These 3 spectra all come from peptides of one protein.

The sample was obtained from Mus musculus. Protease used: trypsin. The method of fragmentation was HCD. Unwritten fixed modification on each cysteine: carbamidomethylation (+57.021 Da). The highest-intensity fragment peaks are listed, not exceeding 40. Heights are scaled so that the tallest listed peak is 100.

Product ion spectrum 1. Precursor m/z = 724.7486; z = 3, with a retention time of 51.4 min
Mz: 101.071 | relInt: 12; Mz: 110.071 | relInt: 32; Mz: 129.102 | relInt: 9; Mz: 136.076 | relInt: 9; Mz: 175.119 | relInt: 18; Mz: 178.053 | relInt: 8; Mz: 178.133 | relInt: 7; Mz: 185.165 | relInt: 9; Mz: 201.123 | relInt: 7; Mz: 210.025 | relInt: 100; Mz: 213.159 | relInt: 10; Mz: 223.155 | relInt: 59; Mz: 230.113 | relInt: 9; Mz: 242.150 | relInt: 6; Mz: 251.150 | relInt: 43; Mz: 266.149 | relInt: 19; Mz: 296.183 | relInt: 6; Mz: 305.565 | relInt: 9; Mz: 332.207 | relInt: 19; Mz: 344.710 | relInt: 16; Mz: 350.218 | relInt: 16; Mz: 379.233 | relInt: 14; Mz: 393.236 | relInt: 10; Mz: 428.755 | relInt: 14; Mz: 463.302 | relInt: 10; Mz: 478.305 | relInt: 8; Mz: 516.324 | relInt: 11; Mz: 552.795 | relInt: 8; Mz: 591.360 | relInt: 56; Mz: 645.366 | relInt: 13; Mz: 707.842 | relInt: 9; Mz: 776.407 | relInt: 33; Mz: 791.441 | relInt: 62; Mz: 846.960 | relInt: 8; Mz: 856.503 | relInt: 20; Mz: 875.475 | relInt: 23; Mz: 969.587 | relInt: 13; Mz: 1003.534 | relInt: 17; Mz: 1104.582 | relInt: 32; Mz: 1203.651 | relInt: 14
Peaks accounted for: 791.441 y14^2 | 223.155 a2 | 591.360 b5 | 251.150 b2 | 776.407 y6 | 1104.582 y9 | 110.071 H immonium | 875.475 y7 | 856.503 b8 | 266.149 internal-PPA | 332.207 b3-H2O | 175.119 y1 | 1003.534 y8 | 350.218 b3 | 344.710 b6^2 | 428.755 b8^2 | 379.233 internal-PPAI | 1203.651 y10 | 969.587 b9 | 645.366 y5 | 101.071 Q immonium | 516.324 y4 | 393.236 b7^2 | 463.302 b4 | 213.159 internal-IV | 185.165 internal-IV-CO | 230.113 internal-TQ | 478.305 internal-PPAIV | 846.960 y15-NH3^2 | 552.795 y9^2 | 201.123 internal-VT | 242.150 internal-LQ | 296.183 b5^2
Top candidate: HIVLQPPAIVTQVMEVNKR
How sure: very high, 99%

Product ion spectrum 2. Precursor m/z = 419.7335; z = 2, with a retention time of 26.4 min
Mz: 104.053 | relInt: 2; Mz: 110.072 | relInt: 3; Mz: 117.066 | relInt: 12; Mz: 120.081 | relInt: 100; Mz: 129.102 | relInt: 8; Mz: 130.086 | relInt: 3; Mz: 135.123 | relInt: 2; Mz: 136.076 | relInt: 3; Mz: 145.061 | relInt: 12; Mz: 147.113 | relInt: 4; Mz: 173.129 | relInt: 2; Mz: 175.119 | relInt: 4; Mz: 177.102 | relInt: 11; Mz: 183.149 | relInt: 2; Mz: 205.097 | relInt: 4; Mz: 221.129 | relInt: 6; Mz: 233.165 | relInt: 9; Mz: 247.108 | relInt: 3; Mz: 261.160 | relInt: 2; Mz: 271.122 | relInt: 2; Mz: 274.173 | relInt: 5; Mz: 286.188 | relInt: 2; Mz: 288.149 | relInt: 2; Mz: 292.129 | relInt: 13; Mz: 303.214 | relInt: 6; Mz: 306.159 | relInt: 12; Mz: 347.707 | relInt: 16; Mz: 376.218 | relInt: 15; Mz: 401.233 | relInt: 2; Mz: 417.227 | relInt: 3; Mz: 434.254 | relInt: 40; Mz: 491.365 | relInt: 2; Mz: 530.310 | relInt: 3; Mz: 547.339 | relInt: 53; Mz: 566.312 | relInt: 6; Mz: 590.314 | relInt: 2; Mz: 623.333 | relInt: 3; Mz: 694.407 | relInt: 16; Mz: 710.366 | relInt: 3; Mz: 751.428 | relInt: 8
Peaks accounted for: 120.081 F immonium | 547.339 y4 | 434.254 y3 | 347.707 y5^2 | 694.407 y5 | 376.218 y6^2 | 292.129 b3 | 117.066 a2 | 145.061 b2 | 177.102 internal-GF-CO | 233.165 internal-FL-CO | 751.428 y6 | 129.102 y1-H2O | 303.214 y2 | 274.173 y4^2 | 147.113 y1 | 205.097 internal-GF | 417.227 y3-NH3 | 130.086 y1-NH3 | 530.310 y4-NH3 | 401.233 internal-LMR | 261.160 internal-FL | 288.149 internal-MR | 286.188 y2-NH3 | 104.053 M immonium
Top candidate: SGFLMRK
How sure: very high, 99%

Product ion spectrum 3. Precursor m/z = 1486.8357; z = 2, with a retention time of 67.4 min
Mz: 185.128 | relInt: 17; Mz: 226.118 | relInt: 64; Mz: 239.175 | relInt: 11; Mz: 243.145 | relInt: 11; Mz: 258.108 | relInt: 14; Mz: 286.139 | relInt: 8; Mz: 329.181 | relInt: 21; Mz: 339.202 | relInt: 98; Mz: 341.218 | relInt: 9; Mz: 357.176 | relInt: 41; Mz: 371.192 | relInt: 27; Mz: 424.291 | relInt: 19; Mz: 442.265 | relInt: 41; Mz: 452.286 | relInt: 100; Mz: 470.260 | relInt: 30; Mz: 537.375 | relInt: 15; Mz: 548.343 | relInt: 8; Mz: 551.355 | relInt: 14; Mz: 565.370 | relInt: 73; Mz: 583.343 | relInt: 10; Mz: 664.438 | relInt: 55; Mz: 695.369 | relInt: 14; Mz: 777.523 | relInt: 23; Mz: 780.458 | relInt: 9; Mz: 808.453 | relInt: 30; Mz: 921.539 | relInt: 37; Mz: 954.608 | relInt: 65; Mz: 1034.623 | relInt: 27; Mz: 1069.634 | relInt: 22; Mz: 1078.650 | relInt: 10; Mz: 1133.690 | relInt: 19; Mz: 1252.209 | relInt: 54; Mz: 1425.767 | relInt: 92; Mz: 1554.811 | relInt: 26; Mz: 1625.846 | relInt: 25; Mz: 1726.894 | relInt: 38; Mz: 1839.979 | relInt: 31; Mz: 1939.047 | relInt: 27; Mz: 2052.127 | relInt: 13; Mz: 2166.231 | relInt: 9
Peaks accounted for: 452.286 internal-PQLL | 339.202 internal-PQL | 1425.767 y14 | 565.370 internal-PQLLI | 954.608 y9 | 226.118 internal-PQ | 664.438 internal-PQLLIV | 1252.209 y24^2 | 357.176 internal-AEGV | 442.265 a5 | 1726.894 y17 | 921.539 b9 | 1839.979 y18 | 470.260 b5 | 808.453 b8 | 1939.047 y19 | 1034.623 b10 | 371.192 b4 | 1554.811 y15 | 1625.846 y16 | 1069.634 y10 | 1133.690 b11 | 185.128 b2 | 695.369 b7 | 258.108 internal-AEG | 2052.127 y20 | 780.458 a8 | 286.139 internal-EGV
Top candidate: IAEGVPQLLIVLTAEPSGDDVRGPSVVLK
How sure: very high, 99%

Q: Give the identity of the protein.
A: Collagen alpha-3(VI) chain (Col6a3, E9PWQ3).